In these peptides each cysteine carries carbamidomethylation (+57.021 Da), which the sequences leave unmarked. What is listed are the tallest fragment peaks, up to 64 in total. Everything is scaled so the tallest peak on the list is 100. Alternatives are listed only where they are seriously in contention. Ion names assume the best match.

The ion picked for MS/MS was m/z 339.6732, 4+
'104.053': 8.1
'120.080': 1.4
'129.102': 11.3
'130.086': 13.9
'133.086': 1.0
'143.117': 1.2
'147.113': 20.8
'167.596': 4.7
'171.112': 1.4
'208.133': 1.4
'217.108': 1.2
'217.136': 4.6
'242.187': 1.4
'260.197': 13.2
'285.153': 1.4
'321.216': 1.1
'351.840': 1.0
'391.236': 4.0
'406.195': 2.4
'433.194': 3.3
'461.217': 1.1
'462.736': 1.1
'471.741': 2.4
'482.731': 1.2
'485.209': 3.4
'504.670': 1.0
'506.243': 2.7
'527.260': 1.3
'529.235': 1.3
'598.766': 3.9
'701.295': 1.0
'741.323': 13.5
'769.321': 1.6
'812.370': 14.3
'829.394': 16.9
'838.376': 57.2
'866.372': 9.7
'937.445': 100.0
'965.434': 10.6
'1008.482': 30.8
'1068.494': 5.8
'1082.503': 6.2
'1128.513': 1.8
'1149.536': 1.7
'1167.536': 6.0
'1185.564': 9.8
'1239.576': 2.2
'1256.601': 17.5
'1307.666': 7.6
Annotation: none
Sequences that fit: unidentified

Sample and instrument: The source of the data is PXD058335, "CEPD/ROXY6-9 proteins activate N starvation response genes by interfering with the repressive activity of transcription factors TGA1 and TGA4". The sample comes from Arabidopsis thaliana. Experimental condition: strain: Col-0; material: root; treatment: biotin 150 µM, 1 h; extract: streptavidin pull-down of biotinylated proteins. The peptides come from proteins digested with trypsin. Acquisition instrument: Q Exactive HF. These are deconvoluted peaks, so an ion of higher charge, the precursor included, can appear at its 1+ m/z.